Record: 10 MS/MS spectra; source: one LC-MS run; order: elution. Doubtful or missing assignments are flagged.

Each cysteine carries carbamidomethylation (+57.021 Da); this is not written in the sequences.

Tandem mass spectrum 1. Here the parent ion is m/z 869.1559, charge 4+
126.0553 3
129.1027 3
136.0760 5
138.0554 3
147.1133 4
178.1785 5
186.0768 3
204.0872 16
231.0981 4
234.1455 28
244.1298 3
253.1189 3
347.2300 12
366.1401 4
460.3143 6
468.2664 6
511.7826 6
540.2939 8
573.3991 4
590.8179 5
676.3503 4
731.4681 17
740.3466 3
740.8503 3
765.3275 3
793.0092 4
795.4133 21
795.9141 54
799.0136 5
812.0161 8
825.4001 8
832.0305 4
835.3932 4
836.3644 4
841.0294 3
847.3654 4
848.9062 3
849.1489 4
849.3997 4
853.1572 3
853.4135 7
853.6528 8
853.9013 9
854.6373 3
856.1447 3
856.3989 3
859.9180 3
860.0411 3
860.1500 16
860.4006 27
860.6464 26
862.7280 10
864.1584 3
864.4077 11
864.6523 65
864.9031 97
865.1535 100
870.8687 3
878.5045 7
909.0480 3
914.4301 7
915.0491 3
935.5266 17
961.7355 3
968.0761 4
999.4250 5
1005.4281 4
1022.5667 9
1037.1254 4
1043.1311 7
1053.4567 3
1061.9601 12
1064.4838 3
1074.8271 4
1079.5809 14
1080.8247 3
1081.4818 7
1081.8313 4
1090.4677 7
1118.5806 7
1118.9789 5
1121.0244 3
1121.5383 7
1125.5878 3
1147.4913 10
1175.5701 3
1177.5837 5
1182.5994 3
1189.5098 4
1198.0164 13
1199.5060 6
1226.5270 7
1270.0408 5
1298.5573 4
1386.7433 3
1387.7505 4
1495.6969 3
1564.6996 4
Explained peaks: 865.1535 parent-NH3++++ 13C, 864.9031 parent-NH3++++, 864.6523 parent-H2O++++, 234.1455 y2+, 731.4681 y7+, 935.5266 y9+, 1079.5809 y11+, 1198.0164 b22++, 1061.9601 b18++, 347.2300 y3+, 1147.4913 b21++, 1022.5667 y10+, 540.2939 y11++, 1090.4677 b19++, 878.5045 y8+, 1226.5270 b23++, 853.4135 parent-CH4SO++++ 13C, 1118.5806 y23++, 1043.1311 b30+++, 511.7826 y10++, 468.2664 y9++, 460.3143 y4+, 1118.9789 b20++, 1270.0408 b24++, 590.8179 y12++, 799.0136 b22+++, 1298.5573 b25++, 147.1133 y1+, 573.3991 y5+, 1189.5098 b22-NH3++, 676.3503 y15++, 765.3275 b21+++, 853.1572 parent-CH4SO++++, 129.1027 y1-H2O+, 1080.8247 b31+++, 915.0491 b26+++
Suggested sequence: KESESCDCLQ(deam)GFQ(deam)LTHSLGGGTGSGM(ox)GTLLISK, probability 0.65

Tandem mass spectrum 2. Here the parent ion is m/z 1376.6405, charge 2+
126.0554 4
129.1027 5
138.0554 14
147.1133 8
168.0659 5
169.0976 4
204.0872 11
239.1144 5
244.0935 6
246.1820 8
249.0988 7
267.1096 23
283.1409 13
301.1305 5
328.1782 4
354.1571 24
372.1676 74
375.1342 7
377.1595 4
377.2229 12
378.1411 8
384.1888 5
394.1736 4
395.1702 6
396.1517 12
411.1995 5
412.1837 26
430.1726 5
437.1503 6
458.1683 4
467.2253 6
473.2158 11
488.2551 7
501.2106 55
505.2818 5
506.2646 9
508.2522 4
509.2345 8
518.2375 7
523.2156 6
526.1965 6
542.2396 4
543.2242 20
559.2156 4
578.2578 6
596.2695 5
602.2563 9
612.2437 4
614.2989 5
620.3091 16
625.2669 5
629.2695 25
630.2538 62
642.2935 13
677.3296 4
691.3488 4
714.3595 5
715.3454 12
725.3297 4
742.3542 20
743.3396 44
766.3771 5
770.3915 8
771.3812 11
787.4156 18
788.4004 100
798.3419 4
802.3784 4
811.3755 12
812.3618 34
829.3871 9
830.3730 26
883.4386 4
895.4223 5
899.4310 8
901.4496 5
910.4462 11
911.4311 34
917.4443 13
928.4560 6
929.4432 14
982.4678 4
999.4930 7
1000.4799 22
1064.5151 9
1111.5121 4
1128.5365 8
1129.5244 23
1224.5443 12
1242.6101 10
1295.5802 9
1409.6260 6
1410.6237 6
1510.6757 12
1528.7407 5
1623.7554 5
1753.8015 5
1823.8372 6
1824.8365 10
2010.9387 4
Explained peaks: 788.4004 y7+, 372.1676 b3+, 630.2538 b5+, 501.2106 b4+, 743.3396 b6+, 812.3618 b7-H2O+, 911.4311 b8-H2O+, 412.1837 int. EPAN, 830.3730 b7+, 354.1571 b3-H2O+, 1129.5244 b10+, 267.1096 int. HE, 1000.4799 b9+, 543.2242 int. PANQ(deam)M, 620.3091 y5+, 929.4432 b8+, 283.1409 int. PAN, 642.2935 int. PANQ(deam)MV, 917.4443 y8+, 396.1517 int. HEQ(deam), 377.2229 y3+, 715.3454 a6+, 1510.6757 y13+, 1224.5443 y10+, 473.2158 a4+, 771.3812 y7-NH3+, 1242.6101 b11+, 1824.8365 y16+ 13C, 1295.5802 y11+, 506.2646 y4+, 1064.5151 y9+, 602.2563 a5+, 246.1820 y2+, 378.1411 int. HEQ(deam)-H2O, 147.1133 y1+, 509.2345 int. HEQ(deam)L, 899.4310 y8-H2O+, 488.2551 y4-H2O+, 375.1342 int. NQ(deam)M, 249.0988 int. HE-H2O, 1410.6237 y12+ 13C, 1823.8372 y16+, 244.0935 int. NQ(deam), 1409.6260 y12+, 437.1503 int. CFE, 301.1305 int. YH, 129.1027 y1-H2O+, 901.4496 a8+, 1623.7554 y14+, 239.1144 int. HE-CO, 430.1726 int. YHE, 1528.7407 b14+, 725.3297 b6-H2O+, 612.2437 b5-H2O+, 169.0976 int. PA, 1111.5121 b10-H2O+, 982.4678 b9-H2O+, 691.3488 y6+, 802.3784 a7+, 559.2156 int. YHEQ(deam)
Suggested sequence: AYHEQ(deam)LSVAEITNACFEPANQ(deam)MVK, probability 0.55; or AYHEQ(deam)LSVAEITNACFEPAN(deam)QMVK, probability 0.30
Localization is not certain.

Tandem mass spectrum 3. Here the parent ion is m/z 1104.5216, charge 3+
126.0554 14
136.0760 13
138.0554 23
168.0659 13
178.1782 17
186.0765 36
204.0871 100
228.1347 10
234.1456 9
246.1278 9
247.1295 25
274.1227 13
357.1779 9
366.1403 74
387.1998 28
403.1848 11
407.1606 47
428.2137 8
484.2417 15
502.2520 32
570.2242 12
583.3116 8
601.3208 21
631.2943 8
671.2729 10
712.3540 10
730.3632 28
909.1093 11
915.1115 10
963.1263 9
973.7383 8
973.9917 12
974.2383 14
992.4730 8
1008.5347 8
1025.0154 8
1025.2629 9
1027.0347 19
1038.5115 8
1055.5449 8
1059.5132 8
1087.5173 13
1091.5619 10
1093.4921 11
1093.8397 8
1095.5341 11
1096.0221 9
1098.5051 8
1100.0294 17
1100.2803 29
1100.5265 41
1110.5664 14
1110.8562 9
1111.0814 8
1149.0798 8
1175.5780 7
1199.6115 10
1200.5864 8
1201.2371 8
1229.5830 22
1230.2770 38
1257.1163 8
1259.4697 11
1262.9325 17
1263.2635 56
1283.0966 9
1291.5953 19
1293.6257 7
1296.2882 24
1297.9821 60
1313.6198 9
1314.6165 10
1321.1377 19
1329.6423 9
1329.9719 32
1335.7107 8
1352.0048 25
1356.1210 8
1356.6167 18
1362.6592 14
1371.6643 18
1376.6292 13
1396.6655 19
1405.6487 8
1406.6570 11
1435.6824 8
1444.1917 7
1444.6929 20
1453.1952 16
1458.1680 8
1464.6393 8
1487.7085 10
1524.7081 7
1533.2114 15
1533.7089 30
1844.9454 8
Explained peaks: 407.1606 y3+, 502.2520 b5+, 1533.7089 b27++ 13C, 730.3632 b7+, 247.1295 y2+, 601.3208 b6+, 1444.6929 b26-NH3++, 1321.1377 b24++, 1027.0347 b19++, 1291.5953 y22++, 1371.6643 b25++, 1356.6167 y23++ 13C, 1453.1952 b26++, 1533.2114 b27++, 484.2417 b5-H2O+, 1362.6592 b25-H2O++, 136.0760 imm. Y, 570.2242 y4+, 403.1848 b4+, 1259.4697 y10+, 671.2729 y5+, 1091.5619 b20++, 712.3540 b7-H2O+, 583.3116 b6-H2O+, 1356.1210 y23++, 1405.6487 y24++, 1098.5051 parent-H2O+++, 1444.1917 b26-H2O++, 1524.7081 b27-NH3++
Suggested sequence: VSDTVVEPYNATLSVHQLVENTDETYCID, probability 0.90
Mass error: +7.3 ppm; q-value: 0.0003

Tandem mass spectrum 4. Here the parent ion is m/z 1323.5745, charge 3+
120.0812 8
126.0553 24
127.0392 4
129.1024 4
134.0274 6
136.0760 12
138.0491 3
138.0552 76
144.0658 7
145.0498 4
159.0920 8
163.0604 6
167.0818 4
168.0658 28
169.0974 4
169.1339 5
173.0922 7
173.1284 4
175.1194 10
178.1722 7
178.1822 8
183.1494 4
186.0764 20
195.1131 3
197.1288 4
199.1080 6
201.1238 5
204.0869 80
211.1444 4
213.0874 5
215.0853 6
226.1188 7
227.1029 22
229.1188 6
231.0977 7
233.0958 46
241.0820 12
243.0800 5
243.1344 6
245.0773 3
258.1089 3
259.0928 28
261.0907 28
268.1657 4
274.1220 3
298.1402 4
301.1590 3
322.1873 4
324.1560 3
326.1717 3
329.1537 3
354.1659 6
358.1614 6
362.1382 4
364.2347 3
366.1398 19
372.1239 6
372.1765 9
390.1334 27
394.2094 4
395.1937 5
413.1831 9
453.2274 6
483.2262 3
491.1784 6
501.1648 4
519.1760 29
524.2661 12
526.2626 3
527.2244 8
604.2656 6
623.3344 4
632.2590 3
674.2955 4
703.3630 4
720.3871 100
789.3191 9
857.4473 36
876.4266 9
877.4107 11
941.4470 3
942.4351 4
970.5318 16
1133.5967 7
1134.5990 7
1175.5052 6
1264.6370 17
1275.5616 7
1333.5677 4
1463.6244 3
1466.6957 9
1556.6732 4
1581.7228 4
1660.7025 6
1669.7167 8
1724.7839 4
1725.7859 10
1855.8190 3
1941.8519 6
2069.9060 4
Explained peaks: no assignments
Suggested sequence: unidentified

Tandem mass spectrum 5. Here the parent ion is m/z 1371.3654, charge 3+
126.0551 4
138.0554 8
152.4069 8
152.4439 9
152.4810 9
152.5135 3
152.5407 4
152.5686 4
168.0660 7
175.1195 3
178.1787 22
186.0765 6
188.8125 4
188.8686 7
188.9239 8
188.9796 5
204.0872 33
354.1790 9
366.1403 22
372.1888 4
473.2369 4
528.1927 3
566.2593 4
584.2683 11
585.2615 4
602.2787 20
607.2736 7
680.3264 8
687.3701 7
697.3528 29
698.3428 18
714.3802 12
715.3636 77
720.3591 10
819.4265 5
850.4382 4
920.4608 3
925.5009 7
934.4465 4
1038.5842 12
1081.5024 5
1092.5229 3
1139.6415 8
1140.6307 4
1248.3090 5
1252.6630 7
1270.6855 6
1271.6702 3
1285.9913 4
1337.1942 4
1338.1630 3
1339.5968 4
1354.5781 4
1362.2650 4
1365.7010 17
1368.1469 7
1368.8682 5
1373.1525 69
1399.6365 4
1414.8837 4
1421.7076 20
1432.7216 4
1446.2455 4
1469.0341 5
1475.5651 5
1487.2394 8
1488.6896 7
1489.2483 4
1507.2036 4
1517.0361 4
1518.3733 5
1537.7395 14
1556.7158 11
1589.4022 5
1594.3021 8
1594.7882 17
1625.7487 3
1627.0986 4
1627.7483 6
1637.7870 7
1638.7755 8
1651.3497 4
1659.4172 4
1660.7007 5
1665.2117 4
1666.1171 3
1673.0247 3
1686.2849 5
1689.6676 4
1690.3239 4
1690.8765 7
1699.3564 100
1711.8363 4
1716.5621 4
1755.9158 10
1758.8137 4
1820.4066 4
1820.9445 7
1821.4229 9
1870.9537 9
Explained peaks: 1699.3564 y30++, 715.3636 b7+, 1373.1525 y24++, 697.3528 b7-H2O+, 602.2787 b6+, 1421.7076 y25++, 698.3428 b7-NH3+, 1365.7010 parent-NH3+++, 1537.7395 y27++, 1038.5842 b10+, 584.2683 b6-H2O+, 1755.9158 y31++, 354.1790 b4-H2O+, 1870.9537 y33++, 1139.6415 b11+, 1487.2394 y26++, 1594.3021 y28++, 1252.6630 b12-H2O+, 925.5009 b9+, 687.3701 a7+, 1270.6855 b12+, 1690.3239 y30-H2O++, 1651.3497 b31-H2O++, 850.4382 y7+, 1711.8363 b16+, 473.2369 b5+, 585.2615 b6-NH3+, 372.1888 b4+, 1820.4066 y32++, 920.4608 y16++, 175.1195 y1+
Suggested sequence: NGSITQ(deam)IPILTMPNDDITHPIPDLTGYITEGQIYVDR, probability 0.90
Mass error: +6.9 ppm; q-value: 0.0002

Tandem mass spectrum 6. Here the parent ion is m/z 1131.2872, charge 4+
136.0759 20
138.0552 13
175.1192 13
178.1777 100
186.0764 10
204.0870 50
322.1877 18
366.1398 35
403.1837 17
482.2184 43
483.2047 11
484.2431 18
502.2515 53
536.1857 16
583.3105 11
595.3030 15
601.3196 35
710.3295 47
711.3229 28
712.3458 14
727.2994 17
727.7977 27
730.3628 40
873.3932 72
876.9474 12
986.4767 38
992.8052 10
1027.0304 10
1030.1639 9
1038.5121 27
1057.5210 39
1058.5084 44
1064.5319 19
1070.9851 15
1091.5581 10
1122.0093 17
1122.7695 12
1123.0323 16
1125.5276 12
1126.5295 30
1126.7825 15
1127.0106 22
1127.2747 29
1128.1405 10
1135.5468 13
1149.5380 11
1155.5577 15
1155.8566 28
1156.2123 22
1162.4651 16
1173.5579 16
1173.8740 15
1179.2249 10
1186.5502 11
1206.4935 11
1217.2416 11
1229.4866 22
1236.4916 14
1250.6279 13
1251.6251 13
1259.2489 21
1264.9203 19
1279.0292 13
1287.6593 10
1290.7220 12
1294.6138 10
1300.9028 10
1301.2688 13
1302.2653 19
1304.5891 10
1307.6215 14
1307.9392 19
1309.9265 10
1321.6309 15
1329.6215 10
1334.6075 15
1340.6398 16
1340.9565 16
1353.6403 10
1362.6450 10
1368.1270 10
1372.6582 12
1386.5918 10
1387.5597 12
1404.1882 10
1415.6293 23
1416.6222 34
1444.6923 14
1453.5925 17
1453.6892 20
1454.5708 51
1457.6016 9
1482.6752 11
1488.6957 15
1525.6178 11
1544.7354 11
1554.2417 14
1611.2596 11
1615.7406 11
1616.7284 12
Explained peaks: 873.3932 y6+, 502.2515 b5+, 710.3295 y5+, 482.2184 y3+, 730.3628 b7+, 1057.5210 y8+, 986.4767 y7+, 601.3196 b6+, 1416.6222 y11+ 13C, 1126.5295 parent-H2O++++, 1415.6293 y11+, 136.0759 imm. Y, 1453.6892 b26++, 484.2431 b5-H2O+, 322.1877 y2+, 403.1837 b4+, 1488.6957 b27-NH3++, 1126.7825 parent-NH3++++, 595.3030 y4+, 1321.6309 b24++, 712.3458 b7-H2O+, 1444.6923 b26-H2O++, 175.1192 y1+, 1372.6582 b13-NH3+, 1615.7406 y13+, 1544.7354 b28-H2O++, 583.3105 b6-H2O+, 1186.5502 y9+, 1611.2596 b29++, 1027.0304 b19++, 1091.5581 b20++
Suggested sequence: VSDTVVEPYNATLSVHQLVEN(deam)TDETYSIDNEALYDICFR selected as M+1, probability 0.80; or VSDTVVEPYNATLSVHQLVENTDETYSIDN(deam)EALYDICFR selected as M+1, probability 0.10

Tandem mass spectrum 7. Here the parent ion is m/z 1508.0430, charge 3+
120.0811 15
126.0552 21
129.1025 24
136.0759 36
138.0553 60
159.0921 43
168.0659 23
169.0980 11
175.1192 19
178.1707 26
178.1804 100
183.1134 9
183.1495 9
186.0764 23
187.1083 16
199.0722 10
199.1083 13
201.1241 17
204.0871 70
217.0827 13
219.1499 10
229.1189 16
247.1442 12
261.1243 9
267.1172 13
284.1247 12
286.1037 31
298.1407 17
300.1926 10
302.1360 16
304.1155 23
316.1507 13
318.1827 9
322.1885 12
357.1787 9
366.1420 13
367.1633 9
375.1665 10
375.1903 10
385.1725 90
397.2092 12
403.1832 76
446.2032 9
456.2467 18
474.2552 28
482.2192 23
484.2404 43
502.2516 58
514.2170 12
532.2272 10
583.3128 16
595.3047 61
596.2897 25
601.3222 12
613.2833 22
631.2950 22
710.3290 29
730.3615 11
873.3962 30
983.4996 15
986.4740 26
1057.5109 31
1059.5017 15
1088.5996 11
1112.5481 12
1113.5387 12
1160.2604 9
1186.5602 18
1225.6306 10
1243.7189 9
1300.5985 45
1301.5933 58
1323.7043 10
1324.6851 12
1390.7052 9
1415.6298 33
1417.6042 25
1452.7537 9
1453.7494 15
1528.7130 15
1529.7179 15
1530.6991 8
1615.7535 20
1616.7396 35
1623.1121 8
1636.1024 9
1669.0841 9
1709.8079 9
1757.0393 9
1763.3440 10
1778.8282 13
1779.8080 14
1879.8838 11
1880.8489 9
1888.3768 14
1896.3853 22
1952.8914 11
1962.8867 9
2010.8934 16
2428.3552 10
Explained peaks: 385.1725 b4-H2O+, 403.1832 b4+, 595.3047 y4+, 502.2516 b5+, 1301.5933 y10+ 13C, 1300.5985 y10+, 484.2404 b5-H2O+, 136.0759 imm. Y, 1415.6298 y11+, 1057.5109 y8+, 286.1037 int. SDT-H2O, 873.3962 y6+, 710.3290 y5+, 474.2552 a5+, 986.4740 y7+, 304.1155 int. SDT, 482.2192 y3+, 1896.3853 y32++, 1615.7535 y13+, 175.1192 y1+, 1186.5602 y9+, 298.1407 int. DTV-H2O, 583.3128 b6-H2O+, 187.1083 b2+, 302.1360 b3+, 1529.7179 y12+ 13C, 120.0811 imm. F, 1528.7130 y12+, 316.1507 int. DTV, 1778.8282 y14+, 601.3222 b6+, 322.1885 y2+, 284.1247 b3-H2O+, 730.3615 b7+, 169.0980 b2-H2O+, 375.1903 a4+, 300.1926 int. TVV, 375.1665 int. PYN, 446.2032 int. PYNA
Suggested sequence: VSDTVVEPYNATLSVHQLVEN(deam)TDETYSIDNEALYDICFR selected as M+1, probability 0.65; or VSDTVVEPYNATLSVHQ(deam)LVENTDETYSIDNEALYDICFR selected as M+1, probability 0.20

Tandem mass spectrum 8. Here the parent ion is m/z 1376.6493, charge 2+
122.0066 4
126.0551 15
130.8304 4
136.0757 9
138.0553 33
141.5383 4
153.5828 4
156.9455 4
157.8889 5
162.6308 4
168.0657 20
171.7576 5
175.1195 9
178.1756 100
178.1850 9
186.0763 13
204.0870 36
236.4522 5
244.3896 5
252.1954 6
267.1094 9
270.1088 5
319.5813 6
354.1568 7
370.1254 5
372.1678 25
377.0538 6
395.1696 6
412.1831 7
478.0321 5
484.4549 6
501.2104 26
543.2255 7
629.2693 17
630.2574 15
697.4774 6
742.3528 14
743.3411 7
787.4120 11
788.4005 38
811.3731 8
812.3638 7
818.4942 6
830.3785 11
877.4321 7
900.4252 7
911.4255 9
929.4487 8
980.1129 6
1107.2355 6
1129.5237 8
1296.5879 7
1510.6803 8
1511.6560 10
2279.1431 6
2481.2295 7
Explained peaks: 788.4005 y7+, 501.2104 b4+, 372.1678 b3+, 630.2574 b5+, 830.3785 b7+, 136.0757 imm. Y, 911.4255 b8-H2O+, 929.4487 b8+, 1510.6803 y13+, 1129.5237 b10+, 812.3638 b7-H2O+, 543.2255 int. PANQ(deam)M, 743.3411 b6+, 354.1568 b3-H2O+, 900.4252 y8-NH3+, 412.1831 int. EPAN
Suggested sequence: AYHEQ(deam)LSVAEITNACFEPANQ(deam)MVK, probability 0.65; or AYHEQ(deam)LSVAEITNACFEPAN(deam)QMVK, probability 0.20
Localization is not certain.

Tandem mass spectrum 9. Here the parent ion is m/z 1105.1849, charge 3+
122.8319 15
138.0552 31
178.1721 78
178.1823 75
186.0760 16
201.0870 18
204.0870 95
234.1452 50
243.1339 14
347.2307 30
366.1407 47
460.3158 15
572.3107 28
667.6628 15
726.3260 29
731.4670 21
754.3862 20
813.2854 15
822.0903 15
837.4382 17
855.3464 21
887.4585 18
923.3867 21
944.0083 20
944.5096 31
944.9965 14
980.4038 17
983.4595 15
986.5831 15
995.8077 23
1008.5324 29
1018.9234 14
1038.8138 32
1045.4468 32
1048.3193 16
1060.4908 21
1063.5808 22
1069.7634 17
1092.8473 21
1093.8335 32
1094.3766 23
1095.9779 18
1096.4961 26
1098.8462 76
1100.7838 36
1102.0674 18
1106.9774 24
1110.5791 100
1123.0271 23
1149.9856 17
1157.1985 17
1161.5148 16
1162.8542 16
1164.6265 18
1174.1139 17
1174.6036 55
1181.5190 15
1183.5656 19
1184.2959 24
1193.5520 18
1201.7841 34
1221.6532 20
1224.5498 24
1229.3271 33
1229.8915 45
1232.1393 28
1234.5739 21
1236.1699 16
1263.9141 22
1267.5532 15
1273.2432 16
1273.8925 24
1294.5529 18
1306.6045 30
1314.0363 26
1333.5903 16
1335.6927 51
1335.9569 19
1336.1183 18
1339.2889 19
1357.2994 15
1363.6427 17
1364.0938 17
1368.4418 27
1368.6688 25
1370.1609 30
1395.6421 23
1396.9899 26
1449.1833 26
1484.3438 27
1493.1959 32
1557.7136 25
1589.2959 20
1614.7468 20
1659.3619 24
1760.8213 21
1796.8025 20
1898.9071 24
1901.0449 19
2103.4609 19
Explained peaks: 1110.5791 y23++, 1098.8462 parent-H2O+++, 1174.6036 y24++, 1335.6927 y15+, 234.1452 y2+, 944.5096 y20++ 13C, 347.2307 y3+, 1008.5324 y21++, 1368.6688 y27++, 1063.5808 y11+, 731.4670 y7+, 1221.6532 y13+, 944.0083 y20++, 1102.0674 y23-NH3++, 1164.6265 y12+, 887.4585 y19++, 201.0870 b2+, 980.4038 b17-H2O++, 460.3158 y4+
Suggested sequence: EAESCDCLQGFQ(deam)LTHSLGGGTGSGMGTLLISK selected as M+1, probability 0.85

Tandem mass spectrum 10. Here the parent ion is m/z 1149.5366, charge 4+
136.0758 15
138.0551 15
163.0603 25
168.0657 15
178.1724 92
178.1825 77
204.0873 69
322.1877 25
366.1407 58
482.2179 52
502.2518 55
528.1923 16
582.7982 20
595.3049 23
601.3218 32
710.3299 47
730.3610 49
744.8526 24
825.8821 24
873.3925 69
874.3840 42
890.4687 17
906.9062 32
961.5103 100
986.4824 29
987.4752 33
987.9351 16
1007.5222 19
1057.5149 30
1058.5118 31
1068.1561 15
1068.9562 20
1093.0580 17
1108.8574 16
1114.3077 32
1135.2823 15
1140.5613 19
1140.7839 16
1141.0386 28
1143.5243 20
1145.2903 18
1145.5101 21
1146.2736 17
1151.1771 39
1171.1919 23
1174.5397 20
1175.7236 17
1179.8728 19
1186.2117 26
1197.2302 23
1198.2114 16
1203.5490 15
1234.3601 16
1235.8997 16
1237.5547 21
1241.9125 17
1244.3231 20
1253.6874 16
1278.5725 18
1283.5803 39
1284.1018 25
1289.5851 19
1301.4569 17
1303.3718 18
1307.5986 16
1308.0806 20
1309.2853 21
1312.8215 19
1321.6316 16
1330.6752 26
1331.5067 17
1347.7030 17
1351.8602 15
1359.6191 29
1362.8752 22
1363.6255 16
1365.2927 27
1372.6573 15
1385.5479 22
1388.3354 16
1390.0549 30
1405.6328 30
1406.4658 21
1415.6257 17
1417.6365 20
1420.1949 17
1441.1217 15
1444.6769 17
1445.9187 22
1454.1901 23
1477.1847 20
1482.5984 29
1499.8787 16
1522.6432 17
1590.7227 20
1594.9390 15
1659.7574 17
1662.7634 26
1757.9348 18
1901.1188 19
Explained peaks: 873.3925 y6+, 502.2518 b5+, 482.2179 y3+, 730.3610 b7+, 710.3299 y5+, 1283.5803 y10-NH3+, 601.3218 b6+, 1058.5118 y8+ 13C, 1057.5149 y8+, 986.4824 y7+, 1141.0386 b21-NH3++, 1365.2927 y34+++, 322.1877 y2+, 1454.1901 b26++, 595.3049 y4+, 1590.7227 b28++, 1140.5613 b21-H2O++, 1145.2903 parent-NH3++++, 1415.6257 y11+, 1444.6769 b14-H2O+, 1363.6255 b25-H2O++, 1441.1217 y23++, 136.0758 imm. Y, 1372.6573 b25++
Suggested sequence: VSDTVVEPYNATVSVH(ox)QLVENTDETYCIDNEALYDICFR, probability 0.20; or VSDTVVEP(ox)YNATVSVHQLVENTDETYCIDNEALYDICFR, probability 0.15
Localization is not certain.

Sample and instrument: Experimental condition: organism: Mus musculus; material: brain; treatment: sialidase. Peptides were produced with trypsin as the protease. Recorded with HCD fragmentation (instrument: Orbitrap Fusion Lumos).